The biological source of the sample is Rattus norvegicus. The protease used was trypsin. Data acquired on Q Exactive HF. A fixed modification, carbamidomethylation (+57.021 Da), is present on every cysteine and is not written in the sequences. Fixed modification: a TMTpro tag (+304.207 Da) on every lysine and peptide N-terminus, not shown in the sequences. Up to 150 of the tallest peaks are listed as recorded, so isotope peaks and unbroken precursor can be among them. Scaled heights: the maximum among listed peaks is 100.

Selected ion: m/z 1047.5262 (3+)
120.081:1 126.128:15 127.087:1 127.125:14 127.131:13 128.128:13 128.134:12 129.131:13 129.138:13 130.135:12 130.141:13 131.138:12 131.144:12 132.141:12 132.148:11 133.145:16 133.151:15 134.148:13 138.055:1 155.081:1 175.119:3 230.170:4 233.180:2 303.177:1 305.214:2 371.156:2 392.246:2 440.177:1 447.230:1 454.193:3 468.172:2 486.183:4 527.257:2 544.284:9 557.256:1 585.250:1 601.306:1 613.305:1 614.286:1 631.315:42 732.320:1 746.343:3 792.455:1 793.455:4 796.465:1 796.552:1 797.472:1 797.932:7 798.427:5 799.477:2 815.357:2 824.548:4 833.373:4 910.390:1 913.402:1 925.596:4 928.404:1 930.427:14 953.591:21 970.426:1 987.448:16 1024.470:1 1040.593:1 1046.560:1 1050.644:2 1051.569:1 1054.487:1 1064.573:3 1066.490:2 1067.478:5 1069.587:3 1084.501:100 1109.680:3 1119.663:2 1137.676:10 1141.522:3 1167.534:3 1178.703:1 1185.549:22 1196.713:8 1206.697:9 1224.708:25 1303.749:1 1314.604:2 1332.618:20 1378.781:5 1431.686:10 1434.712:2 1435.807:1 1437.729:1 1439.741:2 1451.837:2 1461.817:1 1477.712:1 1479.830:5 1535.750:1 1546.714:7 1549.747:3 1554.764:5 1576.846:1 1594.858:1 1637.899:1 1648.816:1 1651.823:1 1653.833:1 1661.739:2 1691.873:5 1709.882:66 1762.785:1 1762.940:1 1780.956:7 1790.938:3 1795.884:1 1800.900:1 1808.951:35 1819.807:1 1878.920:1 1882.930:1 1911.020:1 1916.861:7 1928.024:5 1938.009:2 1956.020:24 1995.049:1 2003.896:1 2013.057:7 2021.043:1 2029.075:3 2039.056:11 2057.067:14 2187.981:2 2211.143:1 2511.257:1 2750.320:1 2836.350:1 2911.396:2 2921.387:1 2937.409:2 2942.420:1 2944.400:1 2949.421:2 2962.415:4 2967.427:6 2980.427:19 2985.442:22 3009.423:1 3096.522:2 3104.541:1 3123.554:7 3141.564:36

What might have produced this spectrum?
SKEPSSPGTDDVFTPGPSDSPGSQR (confidence 0.99)

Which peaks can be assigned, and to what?
m/z 175.119: y1
m/z 303.177: y2
m/z 447.230: y4
m/z 544.284: y5
m/z 631.315: y6
m/z 746.343: y7
m/z 833.373: y8
m/z 930.427: y9
m/z 987.448: y10
m/z 1084.501: y11
m/z 1185.549: y12
m/z 1332.618: y13
m/z 1431.686: y14
m/z 1546.714: y15
m/z 1661.739: y16
m/z 1762.785: y17
m/z 1819.807: y18
m/z 1916.861: y19
m/z 2003.896: y20
m/z 2187.981: y22
m/z 392.246: b1
m/z 824.548: b2
m/z 953.591: b3
m/z 1050.644: b4
m/z 1137.676: b5
m/z 1224.708: b6
m/z 1378.781: b8
m/z 1479.830: b9
m/z 1594.858: b10
m/z 797.932: b10²⁺
m/z 1709.882: b11
m/z 1808.951: b12
m/z 1956.020: b13
m/z 2057.067: b14
m/z 2211.143: b16
m/z 527.257: y5-NH3
m/z 613.305: y6-H2O
m/z 614.286: y6-NH3
m/z 815.357: y8-H2O
m/z 913.402: y9-NH3
m/z 970.426: y10-NH3
m/z 1066.490: y11-H2O
m/z 1067.478: y11-NH3
m/z 1167.534: y12-H2O
m/z 1314.604: y13-H2O
m/z 1119.663: b5-H2O
m/z 1206.697: b6-H2O
m/z 1303.749: b7-H2O
m/z 1461.817: b9-H2O
m/z 1576.846: b10-H2O
m/z 1691.873: b11-H2O
m/z 1790.938: b12-H2O
m/z 1938.009: b13-H2O
m/z 2039.056: b14-H2O
m/z 2949.421: b24-NH3
m/z 796.552: a2
m/z 925.596: a3
m/z 1109.680: a5
m/z 1196.713: a6
m/z 1451.837: a9
m/z 1780.956: a12
m/z 1928.024: a13
m/z 2029.075: a14
m/z 127.087: internal PG-CO
m/z 155.081: internal PG
m/z 371.156: internal PGTD
m/z 454.193: internal PGPSD
m/z 486.183: internal PGTDD
m/z 585.250: internal PGTDDV
m/z 120.081: immonium F
m/z 305.214: tag ion
m/z 126.128: reporter
m/z 127.125: reporter
m/z 127.131: reporter
m/z 128.128: reporter
m/z 128.134: reporter
m/z 129.131: reporter
m/z 129.138: reporter
m/z 130.135: reporter
m/z 130.141: reporter
m/z 131.138: reporter
m/z 131.144: reporter
m/z 132.141: reporter
m/z 132.148: reporter
m/z 133.145: reporter
m/z 133.151: reporter
m/z 134.148: reporter
m/z 798.427: b10²⁺ M+1

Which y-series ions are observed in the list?
y1, y2, y4, y5, y6, y7, y8, y9, y10, y11, y12, y13, y14, y15, y16, y17, y18, y19, y20 and y22.

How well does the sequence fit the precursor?
The calculated m/z is 1047.5258, so the error is +0.4 ppm.

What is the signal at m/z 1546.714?
That's y15 at m/z 1546.714, in other words the last 15 residues (DVFTPGPSDSPGSQR), charge 1+.